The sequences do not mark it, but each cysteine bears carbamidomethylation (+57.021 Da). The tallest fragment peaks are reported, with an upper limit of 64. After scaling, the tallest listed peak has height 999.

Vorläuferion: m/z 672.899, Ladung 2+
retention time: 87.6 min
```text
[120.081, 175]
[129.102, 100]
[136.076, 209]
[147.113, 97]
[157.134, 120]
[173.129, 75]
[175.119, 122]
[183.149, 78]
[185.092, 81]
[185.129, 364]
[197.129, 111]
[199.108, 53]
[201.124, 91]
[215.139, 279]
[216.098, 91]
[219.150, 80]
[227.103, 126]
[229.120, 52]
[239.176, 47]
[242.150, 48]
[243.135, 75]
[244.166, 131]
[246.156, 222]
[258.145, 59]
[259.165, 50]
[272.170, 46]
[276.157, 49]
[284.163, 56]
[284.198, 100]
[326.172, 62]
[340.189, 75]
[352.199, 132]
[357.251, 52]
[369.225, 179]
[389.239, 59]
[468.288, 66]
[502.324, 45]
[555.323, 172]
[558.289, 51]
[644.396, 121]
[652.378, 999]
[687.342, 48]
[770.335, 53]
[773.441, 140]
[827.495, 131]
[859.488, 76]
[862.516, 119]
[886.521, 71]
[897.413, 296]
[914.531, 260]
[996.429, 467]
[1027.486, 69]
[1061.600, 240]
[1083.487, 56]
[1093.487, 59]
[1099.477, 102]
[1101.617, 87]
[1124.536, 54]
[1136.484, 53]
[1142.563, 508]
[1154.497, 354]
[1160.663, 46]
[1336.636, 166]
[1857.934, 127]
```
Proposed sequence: IAVFSGTALQLPK
ID confidence: very strong
Calculated mass: 1343.7813 Da; Cleavages seen: 7 of 12; Source protein: T-complex protein 1 subunit epsilon (g.28449, A0A1B6FG46); Precursor neutral mass: 1343.783 Da; Stretches of unproven order: I1-A2, G6-Q10
Peaks accounted for: 120.081 = Imm-F, 129.102 = y1-H2O+, 147.113 = y1+, 157.134 = a2+, 185.129 = b2+, 244.166 = y2+, 284.198 = b3+, 357.251 = y3+, 827.495 = y8+, 914.531 = y9+, 1061.600 = y10+, 1160.663 = y11+
Another precursor seems to contribute: EITNLEAALLEK [z=2] - 243.135 = b2+, 276.157 = y2+, 389.239 = y3+, 502.324 = y4+, 644.396 = y6+, 773.441 = y7+, 886.521 = y8+, 1101.617 = y10+

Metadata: Conditions of this sample: organism: Cuerna striata; material: spermatostyles (pooled from several males); extract: SDS-PAGE gel slice, in-gel tryptic digest; fraction: gel slice 2. The peptides come from proteins digested with trypsin. Spectra were acquired on Orbitrap Fusion Lumos.